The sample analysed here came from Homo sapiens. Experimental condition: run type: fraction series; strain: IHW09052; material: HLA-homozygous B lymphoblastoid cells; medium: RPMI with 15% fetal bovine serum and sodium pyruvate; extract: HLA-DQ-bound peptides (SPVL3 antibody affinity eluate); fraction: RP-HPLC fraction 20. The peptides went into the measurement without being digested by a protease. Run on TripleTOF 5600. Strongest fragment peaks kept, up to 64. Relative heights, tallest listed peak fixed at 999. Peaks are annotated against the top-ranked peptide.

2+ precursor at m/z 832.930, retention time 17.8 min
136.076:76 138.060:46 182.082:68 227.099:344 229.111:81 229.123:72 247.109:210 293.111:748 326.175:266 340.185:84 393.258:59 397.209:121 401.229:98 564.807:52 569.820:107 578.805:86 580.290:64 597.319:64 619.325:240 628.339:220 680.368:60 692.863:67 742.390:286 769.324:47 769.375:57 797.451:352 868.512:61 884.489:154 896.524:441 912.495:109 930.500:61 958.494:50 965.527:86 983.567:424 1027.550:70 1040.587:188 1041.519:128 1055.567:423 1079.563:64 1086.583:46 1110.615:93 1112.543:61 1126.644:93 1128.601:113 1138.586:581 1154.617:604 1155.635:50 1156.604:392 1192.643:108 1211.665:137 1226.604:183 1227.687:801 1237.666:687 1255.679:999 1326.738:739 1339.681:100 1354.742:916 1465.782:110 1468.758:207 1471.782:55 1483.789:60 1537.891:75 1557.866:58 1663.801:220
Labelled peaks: 182.082 -> y1, 769.324 -> y7, 1226.604 -> y11, 1339.681 -> y12, 326.175 -> b3, 797.451 -> b7, 896.524 -> b8, 983.567 -> b9, 1040.587 -> b10, 1154.617 -> b11, 1255.679 -> b12, 628.339 -> b12++, 1354.742 -> b13, 1483.789 -> b14, 742.390 -> b14++, 293.111 -> y2-H2O, 965.527 -> b9-H2O, 1237.666 -> b12-H2O, 619.325 -> b12-H2O++, 1465.782 -> b14-H2O, 1326.738 -> a13, 136.076 -> imm(Y)
Interpretation: VPEITRTVSGNTVEY
P(correct): 99%
PTMs: none | Molecular formula: C72H117N19O26 | Theoretical neutral mass: 1663.8417 Da | Intensity explained: 57% | Backbone bonds with an ion: 10 of 14 | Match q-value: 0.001 | Protein match: Tenascin (TNC, P24821) | Protein positions: 1838-1852 | Organism: Homo sapiens | Residues the ladder does not order: V1-E3, T5-T7